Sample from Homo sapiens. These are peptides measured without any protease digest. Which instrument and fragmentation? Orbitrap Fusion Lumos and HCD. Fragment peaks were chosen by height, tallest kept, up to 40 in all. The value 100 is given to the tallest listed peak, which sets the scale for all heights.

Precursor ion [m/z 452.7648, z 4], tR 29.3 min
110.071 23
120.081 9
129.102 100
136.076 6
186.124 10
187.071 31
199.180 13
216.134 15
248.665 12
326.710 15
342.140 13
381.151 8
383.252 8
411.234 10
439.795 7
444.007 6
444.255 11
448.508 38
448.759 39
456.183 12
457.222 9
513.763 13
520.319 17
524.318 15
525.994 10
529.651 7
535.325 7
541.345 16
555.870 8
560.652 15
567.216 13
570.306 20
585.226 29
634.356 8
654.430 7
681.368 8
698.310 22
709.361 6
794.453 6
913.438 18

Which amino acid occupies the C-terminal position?
The residue is glycine (G).

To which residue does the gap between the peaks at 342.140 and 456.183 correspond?
With a residue mass of 114.043, asparagine (N) matches the gap of 114.043.

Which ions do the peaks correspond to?
H immonium (110.071), b2 (186.124), y2-H2O (187.071), int(SK) (216.134), b6-NH3^2+ (326.710), y3 (342.140), int(ENH) (381.151), b7-NH3^2+ (383.252), b4-NH3 (411.234), b8-NH3^2+ (439.795), parent-NH3^4+ (448.508), parent-NH3^4+ isotope (448.759), y4 (456.183), y8^2+ (457.222), y9^2+ (513.763), b5-NH3 (524.318), b14^3+ (535.325), b5 (541.345), b10^2+ (555.870), y15^3+ (560.652), y5-H2O (567.216), y10^2+ (570.306), y5 (585.226), y11^2+ (634.356), y6 (698.310), y8 (913.438)

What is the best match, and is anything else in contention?
* KGKNIKIISKIENHEG, 0.99

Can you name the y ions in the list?
y3, y4, y5, y6, y8, y9, y10, y11 and y15.

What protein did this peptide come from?
Pyruvate kinase PKM (PKM, P14618), residues 261 to 276.

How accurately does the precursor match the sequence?
Against the calculated m/z of 452.7652, the error is -0.8 ppm.